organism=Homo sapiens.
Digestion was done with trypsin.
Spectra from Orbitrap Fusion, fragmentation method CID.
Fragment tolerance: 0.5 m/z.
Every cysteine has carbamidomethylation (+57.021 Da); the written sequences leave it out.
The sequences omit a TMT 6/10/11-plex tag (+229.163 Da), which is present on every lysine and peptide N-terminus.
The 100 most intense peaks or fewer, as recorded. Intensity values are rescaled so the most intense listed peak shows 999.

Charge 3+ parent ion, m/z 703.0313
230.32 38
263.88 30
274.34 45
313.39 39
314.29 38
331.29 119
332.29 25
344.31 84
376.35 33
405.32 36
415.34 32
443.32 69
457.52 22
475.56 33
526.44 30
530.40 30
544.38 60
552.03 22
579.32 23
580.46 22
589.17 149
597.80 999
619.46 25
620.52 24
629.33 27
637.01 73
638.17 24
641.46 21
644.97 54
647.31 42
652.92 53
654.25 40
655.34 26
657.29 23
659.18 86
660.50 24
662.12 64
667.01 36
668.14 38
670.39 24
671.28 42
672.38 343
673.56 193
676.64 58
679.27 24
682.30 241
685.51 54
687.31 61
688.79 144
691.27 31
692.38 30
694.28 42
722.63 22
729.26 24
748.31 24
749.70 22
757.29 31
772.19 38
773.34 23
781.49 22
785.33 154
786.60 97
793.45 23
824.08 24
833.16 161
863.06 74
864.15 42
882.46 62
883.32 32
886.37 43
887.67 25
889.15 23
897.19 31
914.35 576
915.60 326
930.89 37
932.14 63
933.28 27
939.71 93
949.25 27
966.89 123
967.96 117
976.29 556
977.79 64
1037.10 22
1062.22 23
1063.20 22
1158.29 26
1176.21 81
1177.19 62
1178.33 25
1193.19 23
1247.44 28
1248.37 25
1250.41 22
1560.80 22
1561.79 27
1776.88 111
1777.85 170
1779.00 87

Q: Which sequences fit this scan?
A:
1. NVTQIEPFCLETDRR 99%

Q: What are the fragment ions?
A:
331.29: y2 +RR
833.16: y13(2+)
882.46: y14(2+) +V
344.31: b1 +N
443.32: b2 +V
544.38: b3 +T
672.38: b4 +Q
785.33: b5 +I
914.35: b6 +E
1560.80: b11
1776.88: b13 +TD
966.89: b14(2+) +R
415.34: a2
673.56: b4 13C

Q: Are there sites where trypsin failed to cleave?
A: Yes, 1: after R14.

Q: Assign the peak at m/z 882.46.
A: m/z 882.46 is labelled y14(2+), which refers to the last 14 residues (VTQIEPFCLETDRR), charge 2+.

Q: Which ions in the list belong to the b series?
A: b1, b2, b3, b4, b5, b6, b11, b13 and b14.

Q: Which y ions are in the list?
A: y2, y13 and y14.